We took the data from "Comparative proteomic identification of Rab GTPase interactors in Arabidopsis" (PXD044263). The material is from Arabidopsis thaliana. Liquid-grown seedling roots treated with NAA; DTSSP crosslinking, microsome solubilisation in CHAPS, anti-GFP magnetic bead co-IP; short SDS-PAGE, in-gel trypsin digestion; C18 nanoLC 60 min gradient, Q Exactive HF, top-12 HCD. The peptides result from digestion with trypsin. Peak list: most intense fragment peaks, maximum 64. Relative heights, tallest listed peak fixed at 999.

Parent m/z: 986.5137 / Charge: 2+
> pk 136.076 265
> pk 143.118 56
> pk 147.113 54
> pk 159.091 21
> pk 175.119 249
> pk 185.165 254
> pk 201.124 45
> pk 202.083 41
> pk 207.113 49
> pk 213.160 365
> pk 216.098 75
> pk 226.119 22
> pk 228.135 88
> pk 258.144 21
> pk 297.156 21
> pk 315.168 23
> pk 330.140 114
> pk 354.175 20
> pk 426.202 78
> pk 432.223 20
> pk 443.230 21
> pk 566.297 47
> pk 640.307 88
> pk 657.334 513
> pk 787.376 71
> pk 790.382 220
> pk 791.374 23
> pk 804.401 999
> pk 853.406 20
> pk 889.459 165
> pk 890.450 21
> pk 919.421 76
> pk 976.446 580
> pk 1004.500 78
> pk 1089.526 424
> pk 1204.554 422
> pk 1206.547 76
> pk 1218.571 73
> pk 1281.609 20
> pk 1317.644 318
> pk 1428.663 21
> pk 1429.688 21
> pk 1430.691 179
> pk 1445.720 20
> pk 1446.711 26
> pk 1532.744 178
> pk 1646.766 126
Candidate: VLINSQLDIGDFPQQER [almost certain, 99%]
PTMs: none | Explained intensity: 77% | Backbone bonds with an ion: 13 of 16 | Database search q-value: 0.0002 | Residues the ladder does not order: V1-L2, P13-Q14, Q15-E16
Fragment assignments:
> pk 136.076 265 n/a
> pk 143.118 56 n/a
> pk 147.113 54 n/a
> pk 159.091 21 n/a
> pk 175.119 249 y1
> pk 185.165 254 a2
> pk 201.124 45 n/a
> pk 202.083 41 internal-NS
> pk 207.113 49 n/a
> pk 213.160 365 b2
> pk 216.098 75 internal-SQ
> pk 226.119 22 internal-PQ
> pk 228.135 88 internal-IN
> pk 258.144 21 n/a
> pk 297.156 21 internal-INS-18
> pk 315.168 23 internal-INS
> pk 330.140 114 internal-NSQ
> pk 354.175 20 internal-PQQ
> pk 426.202 78 n/a
> pk 432.223 20 y3
> pk 443.230 21 n/a
> pk 566.297 47 n/a
> pk 640.307 88 y5-17
> pk 657.334 513 y5
> pk 787.376 71 y6-17
> pk 790.382 220 n/a
> pk 791.374 23 n/a
> pk 804.401 999 y6
> pk 853.406 20 n/a
> pk 889.459 165 n/a
> pk 890.450 21 n/a
> pk 919.421 76 y7
> pk 976.446 580 y8
> pk 1004.500 78 n/a
> pk 1089.526 424 y9
> pk 1204.554 422 y10
> pk 1206.547 76 n/a
> pk 1218.571 73 n/a
> pk 1281.609 20 n/a
> pk 1317.644 318 y11
> pk 1428.663 21 y12-17
> pk 1429.688 21 n/a
> pk 1430.691 179 n/a
> pk 1445.720 20 y12
> pk 1446.711 26 y12 iso1
> pk 1532.744 178 y13
> pk 1646.766 126 y14